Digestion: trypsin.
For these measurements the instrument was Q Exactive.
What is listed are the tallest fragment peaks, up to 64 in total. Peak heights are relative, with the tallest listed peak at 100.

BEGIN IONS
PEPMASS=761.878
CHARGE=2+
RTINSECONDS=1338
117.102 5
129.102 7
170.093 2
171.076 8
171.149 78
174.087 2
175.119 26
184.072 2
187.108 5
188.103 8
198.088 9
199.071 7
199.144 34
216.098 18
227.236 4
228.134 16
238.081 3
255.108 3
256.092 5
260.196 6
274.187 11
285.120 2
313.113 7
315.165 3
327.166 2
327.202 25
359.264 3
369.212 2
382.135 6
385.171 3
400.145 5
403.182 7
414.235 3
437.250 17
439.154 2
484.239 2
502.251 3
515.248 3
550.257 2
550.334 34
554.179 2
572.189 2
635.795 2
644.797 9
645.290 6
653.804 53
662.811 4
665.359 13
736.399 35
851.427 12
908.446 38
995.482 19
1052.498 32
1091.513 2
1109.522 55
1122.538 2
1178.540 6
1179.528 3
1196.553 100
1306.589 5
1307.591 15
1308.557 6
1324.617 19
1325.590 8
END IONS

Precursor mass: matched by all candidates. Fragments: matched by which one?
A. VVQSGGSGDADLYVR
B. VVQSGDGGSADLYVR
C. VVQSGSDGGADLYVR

A, sequence VVQSGGSGDADLYVR.

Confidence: confident
Peak labels: a2 171.149; y1 175.119; int. QS-CO 188.103; int. QS-H2O 198.088; b2 199.144; int. QS 216.098; int. VQ 228.134; y2 274.187; int. VQS 315.165; b3 327.202; b4 414.235; y3 437.250; y4 550.334; y13-H2O(2+) 653.804; y13(2+) 662.811; y5 665.359; y6 736.399; y7 851.427; y8 908.446; y9 995.482; y10 1052.498; y11-H2O 1091.513; y11 1109.522; y12-H2O 1178.540; y12-NH3 1179.528; y12 1196.553; y13-NH3 1307.591; y13 1324.617